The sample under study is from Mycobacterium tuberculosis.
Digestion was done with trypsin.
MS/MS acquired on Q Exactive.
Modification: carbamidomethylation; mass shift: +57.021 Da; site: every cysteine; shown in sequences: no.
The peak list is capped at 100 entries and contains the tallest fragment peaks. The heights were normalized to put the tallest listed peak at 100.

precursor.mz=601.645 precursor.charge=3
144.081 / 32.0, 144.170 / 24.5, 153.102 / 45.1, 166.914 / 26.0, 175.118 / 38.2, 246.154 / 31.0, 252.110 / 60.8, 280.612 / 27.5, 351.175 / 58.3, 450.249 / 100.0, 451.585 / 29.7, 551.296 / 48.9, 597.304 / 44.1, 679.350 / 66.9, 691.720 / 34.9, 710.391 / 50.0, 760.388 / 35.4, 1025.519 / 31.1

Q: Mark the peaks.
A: 175.118 y1 +R | 246.154 y2 +A | 551.296 y5 +TGF | 679.350 y6 +Q | 252.110 b2 +NH | 351.175 b3 +V | 450.249 b4 +V | 597.304 b5 +F | 710.391 b6 +I | 1025.519 b9 +ADE

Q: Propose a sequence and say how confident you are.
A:
- NHVVFIADEVQTGFAR (prob. 99%)

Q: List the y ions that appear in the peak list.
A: y1, y2, y5 and y6.

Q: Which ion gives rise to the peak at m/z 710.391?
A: The signal at m/z 710.391 is annotated b6: the first 6 residues (NHVVFI), charge 1+.

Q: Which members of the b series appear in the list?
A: b2, b3, b4, b5, b6 and b9.